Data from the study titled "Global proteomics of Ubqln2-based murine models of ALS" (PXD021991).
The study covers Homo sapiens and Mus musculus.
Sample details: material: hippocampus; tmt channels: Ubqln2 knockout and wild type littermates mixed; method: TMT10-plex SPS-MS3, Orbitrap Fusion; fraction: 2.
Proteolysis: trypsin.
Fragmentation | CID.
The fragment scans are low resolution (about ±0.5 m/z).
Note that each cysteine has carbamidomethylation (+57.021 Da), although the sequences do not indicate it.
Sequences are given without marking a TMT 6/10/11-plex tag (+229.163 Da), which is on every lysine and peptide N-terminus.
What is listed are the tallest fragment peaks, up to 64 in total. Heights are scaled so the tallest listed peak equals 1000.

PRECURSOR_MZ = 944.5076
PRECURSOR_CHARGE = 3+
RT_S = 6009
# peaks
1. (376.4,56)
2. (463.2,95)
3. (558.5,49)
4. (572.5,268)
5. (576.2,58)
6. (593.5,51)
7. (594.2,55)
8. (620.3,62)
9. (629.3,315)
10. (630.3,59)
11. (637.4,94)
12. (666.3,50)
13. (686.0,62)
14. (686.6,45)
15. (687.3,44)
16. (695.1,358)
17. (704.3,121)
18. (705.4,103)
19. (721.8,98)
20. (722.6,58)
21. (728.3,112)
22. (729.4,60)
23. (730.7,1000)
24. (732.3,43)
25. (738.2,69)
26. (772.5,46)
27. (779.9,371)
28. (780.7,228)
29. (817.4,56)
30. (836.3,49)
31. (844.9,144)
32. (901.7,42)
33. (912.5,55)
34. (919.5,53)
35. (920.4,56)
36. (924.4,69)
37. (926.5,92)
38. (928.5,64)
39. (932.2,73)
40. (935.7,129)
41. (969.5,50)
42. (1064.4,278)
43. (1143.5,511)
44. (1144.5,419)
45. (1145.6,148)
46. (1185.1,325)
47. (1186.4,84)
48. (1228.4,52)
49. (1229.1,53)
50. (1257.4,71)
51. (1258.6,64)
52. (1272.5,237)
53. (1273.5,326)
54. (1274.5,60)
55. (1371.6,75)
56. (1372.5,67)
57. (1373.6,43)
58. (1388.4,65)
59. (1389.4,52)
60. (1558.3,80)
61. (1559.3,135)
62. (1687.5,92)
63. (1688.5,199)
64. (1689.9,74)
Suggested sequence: QAEGLSENGAAMAVEPTQIQLSK as its M+1 isotope, 45%; else QAEGLSEDGAAMAVEPTQIQLSK, 45%
Observed mass: 2830.501 Da (M+1 peak)
Peak assignments, taking the likeliest candidate: y2 = 463.2, y8++ = 572.5, y3 = 576.2, b11-H2O++ = 620.3, b11++ = 629.3, y4-NH3 = 687.3, b12++ = 695.1, y4 = 704.3, y11++ = 721.8, b5 = 728.3, b5 iso1 = 729.4, b13++ = 730.7, b14++ = 779.9, y5 = 817.4, b15++ = 844.9, b7-H2O = 926.5, y6-NH3 = 928.5, b19++ = 1064.4, y8 = 1143.5, y8 iso1 = 1144.5, b21++ = 1185.1, b10 = 1186.4, b11 = 1257.4, b11 iso1 = 1258.6, y9 = 1272.5, y10 = 1371.6, y10 iso1 = 1372.5, b12 = 1388.4, b12 iso1 = 1389.4